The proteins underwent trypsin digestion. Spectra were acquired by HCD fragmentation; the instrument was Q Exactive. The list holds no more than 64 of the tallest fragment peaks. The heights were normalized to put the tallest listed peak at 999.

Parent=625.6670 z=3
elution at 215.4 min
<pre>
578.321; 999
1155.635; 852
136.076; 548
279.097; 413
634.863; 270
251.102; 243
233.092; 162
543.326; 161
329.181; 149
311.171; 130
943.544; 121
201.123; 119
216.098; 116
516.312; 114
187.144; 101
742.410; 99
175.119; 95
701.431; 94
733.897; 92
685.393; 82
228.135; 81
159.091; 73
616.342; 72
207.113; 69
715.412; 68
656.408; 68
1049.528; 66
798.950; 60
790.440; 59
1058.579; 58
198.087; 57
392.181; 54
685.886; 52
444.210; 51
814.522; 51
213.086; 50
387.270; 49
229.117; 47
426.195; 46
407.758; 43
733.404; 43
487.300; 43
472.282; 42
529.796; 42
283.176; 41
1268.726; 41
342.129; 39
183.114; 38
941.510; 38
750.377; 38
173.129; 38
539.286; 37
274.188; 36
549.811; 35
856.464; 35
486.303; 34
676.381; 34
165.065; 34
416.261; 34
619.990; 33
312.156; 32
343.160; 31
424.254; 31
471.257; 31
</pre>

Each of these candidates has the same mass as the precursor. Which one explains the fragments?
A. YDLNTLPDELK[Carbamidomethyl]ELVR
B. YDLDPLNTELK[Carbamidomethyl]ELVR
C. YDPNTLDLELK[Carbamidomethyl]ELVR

A - YDLNTLPDELK[Carbamidomethyl]ELVR. b and y ion matches: 21 for A, 14 for B and 12 for C.

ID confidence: probable
Ions assigned:
578.321 y9^2
1155.635 y9
136.076 imm(Y)
279.097 b2
634.863 y10^2
251.102 a2
329.181 internal-LNT
311.171 internal-LNT-18
943.544 y7
201.123 internal-DL-28
216.098 internal-NT
516.312 y4
742.410 y12^2
175.119 y1
701.431 y5
733.897 y12-17^2
685.393 y11^2
228.135 internal-LN
798.950 y13^2
790.440 y13-17^2
1058.579 y8
198.087 internal-NT-18
392.181 b3
444.210 internal-DLNT
814.522 y6
213.086 internal-PD
387.270 y3
229.117 internal-DL
407.758 y6^2
733.404 y12-18^2
472.282 y7^2
529.796 y8^2
1268.726 y10
342.129 internal-PDE
274.188 y2
856.464 y14^2
676.381 y11-18^2
619.990 precursor-17^3
343.160 internal-DLN